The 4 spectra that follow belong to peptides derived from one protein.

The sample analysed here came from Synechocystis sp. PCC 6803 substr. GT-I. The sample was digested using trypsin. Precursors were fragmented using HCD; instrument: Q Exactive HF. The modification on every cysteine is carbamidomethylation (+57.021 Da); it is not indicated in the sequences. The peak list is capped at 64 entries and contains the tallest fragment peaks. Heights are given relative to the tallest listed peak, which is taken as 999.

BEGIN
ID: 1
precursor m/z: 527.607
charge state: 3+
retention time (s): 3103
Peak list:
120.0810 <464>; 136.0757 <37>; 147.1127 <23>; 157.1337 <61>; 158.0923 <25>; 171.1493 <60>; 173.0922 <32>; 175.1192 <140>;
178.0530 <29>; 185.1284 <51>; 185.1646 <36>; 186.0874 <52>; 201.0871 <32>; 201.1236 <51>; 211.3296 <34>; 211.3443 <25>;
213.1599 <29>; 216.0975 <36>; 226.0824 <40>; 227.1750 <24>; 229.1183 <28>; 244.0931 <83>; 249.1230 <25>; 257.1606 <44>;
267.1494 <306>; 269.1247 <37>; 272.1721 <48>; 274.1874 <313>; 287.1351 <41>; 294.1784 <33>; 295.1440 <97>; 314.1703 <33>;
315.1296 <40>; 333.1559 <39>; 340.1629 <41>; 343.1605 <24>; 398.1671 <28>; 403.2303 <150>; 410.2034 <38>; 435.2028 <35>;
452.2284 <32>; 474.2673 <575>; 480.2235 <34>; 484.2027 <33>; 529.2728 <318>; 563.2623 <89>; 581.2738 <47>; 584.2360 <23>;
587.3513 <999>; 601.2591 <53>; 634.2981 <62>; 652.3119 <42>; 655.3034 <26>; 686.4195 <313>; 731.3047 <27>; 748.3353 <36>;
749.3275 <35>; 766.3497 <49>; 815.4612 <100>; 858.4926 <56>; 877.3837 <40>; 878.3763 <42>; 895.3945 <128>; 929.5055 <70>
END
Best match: FFGGATANEVLAEVR, probability 99%
Explained peaks: 120.08: F immonium, 157.13: LA-CO internal, 158.09: y1-NH3, 173.09: AT internal, 175.12: y1, 185.13: LA internal, 185.16: VL-CO internal, 186.09: AN internal, 201.09: AE internal, 201.12: EV-CO internal, 213.16: VL internal, 216.10: NE-CO internal, 226.08: NE-H2O internal, 229.12: EV internal, 244.09: NE internal, 257.16: y2-NH3, 267.15: a2, 269.12: TAN-H2O internal, 274.19: y2, 287.14: TAN internal, 294.18: y5(2+), 295.14: b2, 314.17: LAE internal, 315.13: ANE internal, 333.16: FGGA internal, 343.16: NEV internal, 403.23: y3, 452.23: a5, 474.27: y4, 480.22: b5, 563.26: b6-H2O, 581.27: b6, 587.35: y5, 634.30: b7-H2O, 652.31: b7, 686.42: y6, 748.34: b8-H2O, 749.33: b8-NH3, 766.35: b8, 815.46: y7, 877.38: b9-H2O, 878.38: b9-NH3, 895.39: b9, 929.51: y8

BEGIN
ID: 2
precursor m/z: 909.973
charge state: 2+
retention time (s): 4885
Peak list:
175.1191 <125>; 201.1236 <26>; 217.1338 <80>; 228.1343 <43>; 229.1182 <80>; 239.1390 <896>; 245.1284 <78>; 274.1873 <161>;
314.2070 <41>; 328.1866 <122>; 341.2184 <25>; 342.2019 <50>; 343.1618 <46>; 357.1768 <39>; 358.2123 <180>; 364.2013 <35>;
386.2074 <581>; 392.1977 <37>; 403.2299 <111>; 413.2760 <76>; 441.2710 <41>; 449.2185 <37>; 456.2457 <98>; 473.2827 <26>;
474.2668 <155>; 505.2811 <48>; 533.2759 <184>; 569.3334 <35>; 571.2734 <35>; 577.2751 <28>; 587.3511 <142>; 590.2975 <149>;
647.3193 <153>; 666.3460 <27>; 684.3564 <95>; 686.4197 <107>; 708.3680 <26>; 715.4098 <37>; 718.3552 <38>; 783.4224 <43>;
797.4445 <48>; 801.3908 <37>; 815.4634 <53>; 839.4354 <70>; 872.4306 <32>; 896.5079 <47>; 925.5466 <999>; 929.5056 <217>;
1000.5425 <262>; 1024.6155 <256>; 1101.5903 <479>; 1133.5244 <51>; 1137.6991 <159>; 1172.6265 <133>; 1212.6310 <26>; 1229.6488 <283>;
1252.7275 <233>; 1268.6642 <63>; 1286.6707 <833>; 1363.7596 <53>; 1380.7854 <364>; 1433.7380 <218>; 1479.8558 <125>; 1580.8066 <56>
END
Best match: [Formyl]-LPFFGGATANEVLAEVR, probability 90%
Explained peaks: 175.12: y1, 201.12: EV-CO internal, 217.13: PF-CO internal, 229.12: EV internal, 239.14: b2, 245.13: PF internal, 274.19: y2, 342.20: EVL internal, 343.16: NEV internal, 358.21: a3, 386.21: b3, 392.20: PFF internal, 403.23: y3, 449.22: PFFG internal, 456.25: NEVL internal, 474.27: y4, 505.28: a4, 533.28: b4, 577.28: PFFGGA internal, 587.35: y5, 590.30: b5, 647.32: b6, 686.42: y6, 708.37: y14-H2O(2+), 718.36: b7, 797.44: y7-H2O, 801.39: b8-H2O, 815.46: y7, 839.44: y16(2+), 872.43: b9-H2O, 929.51: y8, 1000.54: y9, 1101.59: y10, 1133.52: b11, 1172.63: y11, 1212.63: y12-NH3, 1229.65: y12, 1268.66: y13-H2O, 1286.67: y13, 1433.74: y14, 1580.81: y15

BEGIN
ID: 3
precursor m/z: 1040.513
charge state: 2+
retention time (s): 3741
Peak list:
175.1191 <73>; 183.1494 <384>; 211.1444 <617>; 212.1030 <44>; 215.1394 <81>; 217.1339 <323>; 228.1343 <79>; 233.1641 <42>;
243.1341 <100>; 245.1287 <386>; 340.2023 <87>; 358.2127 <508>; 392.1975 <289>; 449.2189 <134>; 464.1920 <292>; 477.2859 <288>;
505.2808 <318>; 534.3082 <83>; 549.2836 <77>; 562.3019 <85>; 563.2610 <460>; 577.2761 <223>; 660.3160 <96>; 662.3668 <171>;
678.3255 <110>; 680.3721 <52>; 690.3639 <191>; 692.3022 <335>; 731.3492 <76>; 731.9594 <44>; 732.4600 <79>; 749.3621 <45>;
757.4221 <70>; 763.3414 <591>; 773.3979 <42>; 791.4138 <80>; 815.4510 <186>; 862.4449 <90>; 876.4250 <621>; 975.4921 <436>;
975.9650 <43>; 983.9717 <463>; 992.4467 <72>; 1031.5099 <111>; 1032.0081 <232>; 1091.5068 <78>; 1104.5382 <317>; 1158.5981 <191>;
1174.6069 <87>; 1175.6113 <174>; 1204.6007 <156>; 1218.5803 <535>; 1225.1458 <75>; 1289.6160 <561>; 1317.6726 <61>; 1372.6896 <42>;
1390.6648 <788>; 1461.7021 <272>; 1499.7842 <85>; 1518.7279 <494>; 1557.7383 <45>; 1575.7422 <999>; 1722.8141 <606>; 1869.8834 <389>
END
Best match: LPFFGGATANEVLAEVREC, probability 99%
Explained peaks: 183.15: a2, 211.14: b2, 217.13: PF-CO internal, 245.13: PF internal, 340.20: b3-H2O, 358.21: b3, 392.20: PFF internal, 449.22: PFFG internal, 464.19: y3, 477.29: a4, 505.28: b4, 534.31: a5, 562.30: b5, 563.26: y4, 577.28: PFFGGA internal, 662.37: a7, 690.36: b7, 692.30: y5, 731.35: y13(2+), 763.34: y6, 773.40: b8-H2O, 791.41: b8, 862.44: b9, 876.43: y7, 975.49: y8, 983.97: y18(2+), 1031.51: precursor-H2O(2+), 1032.01: precursor-NH3(2+), 1104.54: y9, 1204.60: b12, 1218.58: y10, 1289.62: y11, 1390.66: y12, 1461.70: y13, 1518.73: y14, 1557.74: y15-H2O, 1575.74: y15, 1722.81: y16, 1869.88: y17

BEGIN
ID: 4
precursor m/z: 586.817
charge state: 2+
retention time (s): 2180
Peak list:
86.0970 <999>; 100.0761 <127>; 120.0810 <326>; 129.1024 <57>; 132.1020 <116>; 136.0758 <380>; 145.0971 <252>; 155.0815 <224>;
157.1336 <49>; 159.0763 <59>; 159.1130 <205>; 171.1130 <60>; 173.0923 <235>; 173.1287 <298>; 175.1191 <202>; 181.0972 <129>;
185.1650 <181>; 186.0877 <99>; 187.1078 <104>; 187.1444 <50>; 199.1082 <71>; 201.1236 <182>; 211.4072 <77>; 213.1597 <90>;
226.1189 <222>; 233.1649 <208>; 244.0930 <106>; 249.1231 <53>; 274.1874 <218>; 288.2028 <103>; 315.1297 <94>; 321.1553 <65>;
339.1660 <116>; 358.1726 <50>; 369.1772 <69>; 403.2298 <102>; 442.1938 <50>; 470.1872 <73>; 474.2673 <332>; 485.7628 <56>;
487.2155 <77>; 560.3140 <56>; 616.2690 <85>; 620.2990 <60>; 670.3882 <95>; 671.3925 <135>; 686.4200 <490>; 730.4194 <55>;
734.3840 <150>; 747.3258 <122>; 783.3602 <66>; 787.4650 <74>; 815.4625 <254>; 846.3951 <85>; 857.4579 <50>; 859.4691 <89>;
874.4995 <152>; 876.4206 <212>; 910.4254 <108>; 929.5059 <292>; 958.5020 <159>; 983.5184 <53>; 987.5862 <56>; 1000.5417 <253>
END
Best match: ATANEVLAEVR, probability 99%
Explained peaks: 86.10: L/I immonium, 145.10: a2, 155.08: b2-H2O, 173.09: b2, 175.12: y1, 185.17: VL-CO internal, 186.09: AN internal, 213.16: VL internal, 226.12: b3-H2O, 244.09: NE internal, 274.19: y2, 315.13: ANE internal, 358.17: b4, 403.23: y3, 470.19: b5-NH3, 474.27: y4, 487.22: b5, 686.42: y6, 815.46: y7, 929.51: y8, 983.52: y9-NH3, 1000.54: y9

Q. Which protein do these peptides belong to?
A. Ribulose bisphosphate carboxylase small subunit (cbbS, P54206).

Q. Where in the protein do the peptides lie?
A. LPFFGGATANEVLAEVR (58-74), LPFFGGATANEVLAEVREC (58-76), FFGGATANEVLAEVR (60-74), ATANEVLAEVR (64-74).

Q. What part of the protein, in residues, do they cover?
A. The coverage comes to 19 of 113 residues, or 17%.